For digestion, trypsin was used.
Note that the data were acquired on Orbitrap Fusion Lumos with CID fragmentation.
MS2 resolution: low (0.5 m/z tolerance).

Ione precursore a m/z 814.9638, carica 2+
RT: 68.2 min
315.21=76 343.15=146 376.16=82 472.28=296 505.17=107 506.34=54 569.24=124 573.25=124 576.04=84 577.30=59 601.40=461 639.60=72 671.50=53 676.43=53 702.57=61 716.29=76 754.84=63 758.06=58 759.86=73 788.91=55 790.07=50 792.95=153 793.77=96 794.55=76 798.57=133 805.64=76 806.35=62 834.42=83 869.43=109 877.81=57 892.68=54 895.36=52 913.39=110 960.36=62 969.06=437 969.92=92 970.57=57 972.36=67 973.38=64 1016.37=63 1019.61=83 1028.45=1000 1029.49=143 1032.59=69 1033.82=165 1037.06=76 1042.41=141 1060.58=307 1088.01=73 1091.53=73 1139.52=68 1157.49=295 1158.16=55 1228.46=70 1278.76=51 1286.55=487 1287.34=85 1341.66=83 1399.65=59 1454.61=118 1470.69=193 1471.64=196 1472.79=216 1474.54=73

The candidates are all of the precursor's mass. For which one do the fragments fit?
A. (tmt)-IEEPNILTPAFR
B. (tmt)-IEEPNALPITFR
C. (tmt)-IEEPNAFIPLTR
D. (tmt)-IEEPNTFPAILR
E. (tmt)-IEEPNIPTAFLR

Option D.

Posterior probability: 99%
Peak assignments: 315.21: a1+; 343.15: b1+; 472.28: y4+ or b2+; 569.24: y5+; 573.25: a3+; 601.40: b3+; 716.29: y6+; 895.36: b6-H2O+; 913.39: b6+; 1028.45: y9+; 1029.49: y9+ isotope; 1042.41: b7-H2O+; 1060.58: b7+; 1157.49: y10+ or b8+; 1228.46: b9+; 1286.55: y11+; 1341.66: b10+; 1454.61: b11+